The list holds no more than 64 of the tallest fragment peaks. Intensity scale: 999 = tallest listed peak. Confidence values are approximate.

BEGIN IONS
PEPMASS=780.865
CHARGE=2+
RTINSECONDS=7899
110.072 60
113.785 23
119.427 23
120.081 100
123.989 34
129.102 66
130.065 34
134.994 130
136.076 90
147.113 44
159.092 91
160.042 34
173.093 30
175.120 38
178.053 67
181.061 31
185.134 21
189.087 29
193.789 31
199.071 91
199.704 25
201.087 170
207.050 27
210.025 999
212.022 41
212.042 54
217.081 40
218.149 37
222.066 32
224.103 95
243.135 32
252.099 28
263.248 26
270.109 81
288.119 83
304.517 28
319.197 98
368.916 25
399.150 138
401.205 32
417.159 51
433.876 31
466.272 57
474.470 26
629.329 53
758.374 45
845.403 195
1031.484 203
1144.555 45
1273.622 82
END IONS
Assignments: 147.113 is y1 +K; 218.149 is y2 +A; 319.197 is y3 +T; 466.272 is y4 +F; 629.329 is y5 +Y; 758.374 is y6 +E; 845.403 is y7 +S; 1031.484 is y8 +W; 1144.555 is y9 +L; 1273.622 is y10 +E; 217.081 is b2 +ES; 288.119 is b3 +A; 417.159 is b4 +E; 129.102 is y1-H2O; 199.071 is b2-H2O; 270.109 is b3-H2O; 399.150 is b4-H2O; 189.087 is a2; 173.093 is internal TA; 201.087 is internal AE; 243.135 is internal EL; 401.205 is internal SAEL; 120.081 is imm(F); 136.076 is imm(Y); 159.092 is imm(W)
Top candidate: ESAELWSEYFTAK
Match confidence: firm, 99%
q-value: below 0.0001
Source protein: Uncharacterized protein (LtaPh_2209500, A0A640KGX4)
Residues: 126-138
Organism: Leishmania tarentolae
Order taken from the database: E1-S2

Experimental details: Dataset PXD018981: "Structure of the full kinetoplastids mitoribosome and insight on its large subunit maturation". The study covers Leishmania tarentolae and Trypanosoma cruzi cruzi. The digestion used trypsin. These spectra were measured on Q Exactive.